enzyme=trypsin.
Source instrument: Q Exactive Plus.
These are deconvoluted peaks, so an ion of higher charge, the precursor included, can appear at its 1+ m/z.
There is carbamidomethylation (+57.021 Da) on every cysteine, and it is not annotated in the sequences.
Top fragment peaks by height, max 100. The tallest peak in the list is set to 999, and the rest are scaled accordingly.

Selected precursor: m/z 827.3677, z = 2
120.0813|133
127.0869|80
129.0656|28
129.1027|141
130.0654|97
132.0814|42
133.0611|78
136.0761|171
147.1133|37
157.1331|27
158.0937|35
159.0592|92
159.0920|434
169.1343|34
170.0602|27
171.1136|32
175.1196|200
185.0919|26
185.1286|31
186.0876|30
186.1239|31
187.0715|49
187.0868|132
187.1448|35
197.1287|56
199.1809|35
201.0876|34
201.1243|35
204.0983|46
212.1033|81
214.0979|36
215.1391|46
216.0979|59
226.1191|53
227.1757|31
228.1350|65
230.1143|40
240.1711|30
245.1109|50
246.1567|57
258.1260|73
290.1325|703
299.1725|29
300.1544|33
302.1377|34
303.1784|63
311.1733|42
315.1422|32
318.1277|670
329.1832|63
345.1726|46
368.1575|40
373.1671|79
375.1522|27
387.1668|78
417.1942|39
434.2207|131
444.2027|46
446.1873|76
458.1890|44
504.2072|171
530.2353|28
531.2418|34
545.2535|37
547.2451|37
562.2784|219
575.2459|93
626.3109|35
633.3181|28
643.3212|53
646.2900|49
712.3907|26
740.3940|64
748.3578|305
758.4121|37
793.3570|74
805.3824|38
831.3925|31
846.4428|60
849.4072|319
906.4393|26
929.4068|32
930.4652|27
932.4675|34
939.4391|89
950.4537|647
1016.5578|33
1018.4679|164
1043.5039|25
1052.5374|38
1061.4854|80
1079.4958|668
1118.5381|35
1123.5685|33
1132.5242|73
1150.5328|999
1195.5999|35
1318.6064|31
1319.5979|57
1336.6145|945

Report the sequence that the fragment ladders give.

Given a precursor m/z of 827.3677 and a charge of 2+, the neutral mass equals 1652.721 Da.

y ladder as read from the C-terminus, with water plus a proton (19.018) as the base:
y1 175.1196: +156.1018 = R
y2 303.1784: +128.0588 = Q
y3 434.2207: +131.0423 = M
y4 562.2784: +128.0577 = Q
y5 748.3578: +186.0794 = W
y6 849.4072: +101.0494 = T
y7 950.4537: +101.0465 = T
y8 1079.4958: +129.0421 = E
y9 1150.5328: +71.0370 = A
y10 1336.6145: +186.0817 = W
Final y -> MH+: 317.11 = tentatively M + W, order unknown

For the b series, read from the N-terminus and start from a proton (1.007):
b2 318.1277: +317.1204 = tentatively M + W, order unknown
b3 504.2072: +186.0795 = W
b4 575.2459: +71.0387 = A

From these steps alone: (317.1204 Da)WAETTWQMQR.

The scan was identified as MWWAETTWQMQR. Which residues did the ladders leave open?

317.1204 Da is MW, whose residues add up to 317.120.
Whole peptide: calculated 1652.723 Da, measured 1652.721.

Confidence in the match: 0.99
Peak annotations: y(9) at 1150.5328; y(10) at 1336.6145; a(2) at 290.1325; b(2) at 318.1277; y(8) at 1079.4958; y(7) at 950.4537; Imm-W at 159.0920; y(6) at 849.4072; y(5) at 748.3578; y(4) at 562.2784; y(1) at 175.1196; b(3) at 504.2072; y(3) at 434.2207; b(4) at 575.2459; y(8)-18 at 1061.4854; internal-WW at 373.1671; internal-WAE at 387.1668; internal-WQM at 446.1873; y(9)-18 at 1132.5242; internal-WA at 258.1260; y(2) at 303.1784; y(10)-17 at 1319.5979; internal-WW-28 at 345.1726; internal-WWA at 444.2027; y(3)-17 at 417.1942; y(4)-17 at 545.2535; y(1)-17 at 158.0937; internal-AE at 201.0876; y(8)-18^2 at 531.2418; internal-AET at 302.1377; y(6)-18 at 831.3925; y(10)-18 at 1318.6064